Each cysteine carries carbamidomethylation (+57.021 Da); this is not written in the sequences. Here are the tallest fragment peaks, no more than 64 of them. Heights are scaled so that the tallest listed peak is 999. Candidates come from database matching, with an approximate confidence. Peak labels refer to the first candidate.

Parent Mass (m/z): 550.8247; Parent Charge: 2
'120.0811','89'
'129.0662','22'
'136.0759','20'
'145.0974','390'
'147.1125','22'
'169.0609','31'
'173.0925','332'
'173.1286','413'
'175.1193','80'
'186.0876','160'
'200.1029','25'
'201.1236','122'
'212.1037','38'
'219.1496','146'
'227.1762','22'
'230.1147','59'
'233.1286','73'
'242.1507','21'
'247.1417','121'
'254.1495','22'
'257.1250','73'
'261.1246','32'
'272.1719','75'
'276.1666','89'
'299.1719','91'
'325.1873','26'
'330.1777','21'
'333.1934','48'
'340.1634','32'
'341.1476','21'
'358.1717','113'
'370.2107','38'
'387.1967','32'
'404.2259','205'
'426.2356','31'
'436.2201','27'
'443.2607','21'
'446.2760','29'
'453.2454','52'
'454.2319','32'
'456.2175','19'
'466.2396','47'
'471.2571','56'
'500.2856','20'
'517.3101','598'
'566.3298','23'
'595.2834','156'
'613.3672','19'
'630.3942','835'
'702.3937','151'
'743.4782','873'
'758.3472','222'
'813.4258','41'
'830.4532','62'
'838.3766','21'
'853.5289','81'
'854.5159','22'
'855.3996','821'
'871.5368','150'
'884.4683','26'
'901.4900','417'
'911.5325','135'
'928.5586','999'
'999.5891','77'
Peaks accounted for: 175.1193 (y1); 276.1666 (y2); 404.2259 (y3); 517.3101 (y4); 630.3942 (y5); 743.4782 (y6); 871.5368 (y7); 928.5586 (y8); 999.5891 (y9); 173.0925 (b2); 230.1147 (b3); 358.1717 (b4); 471.2571 (b5); 387.1967 (y3-NH3); 500.2856 (y4-NH3); 613.3672 (y5-NH3); 853.5289 (y7-H2O); 854.5159 (y7-NH3); 911.5325 (y8-NH3); 212.1037 (b3-H2O); 340.1634 (b4-H2O); 341.1476 (b4-NH3); 453.2454 (b5-H2O); 454.2319 (b5-NH3); 566.3298 (b6-H2O); 145.0974 (a2); 330.1777 (a4); 443.2607 (a5); 129.0662 (internal AG); 186.0876 (internal GQ); 227.1762 (internal LL); 242.1507 (internal QL); 257.1250 (internal AGQ); 299.1719 (internal GQL); 370.2107 (internal AGQL)
Candidate: TAGQLLLQTR
Confidence: 0.99
Calculated monoisotopic mass: 1099.6350 Da; Share of listed intensity explained: 64%; Backbone bonds with an ion: 9 of 9; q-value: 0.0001; From protein: DNA replication licensing factor MCM7 (LOC113492876, A0A7E5VDN0); Observed mass: 1099.635 Da; Stretches of unproven order: none

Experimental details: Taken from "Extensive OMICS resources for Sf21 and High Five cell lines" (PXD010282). Species listed for the study: Spodoptera frugiperda and Trichoplusia ni. Conditions of this sample: strain: High Five; material: cells; extract: tryptic peptides, high pH reversed-phase prefractionated; method: MaxQuant Andromeda peak list, HCD FTMS. The digest was prepared with trypsin. The peak lists were processed by MaxQuant, which moves fragments of known charge to their 1+ m/z.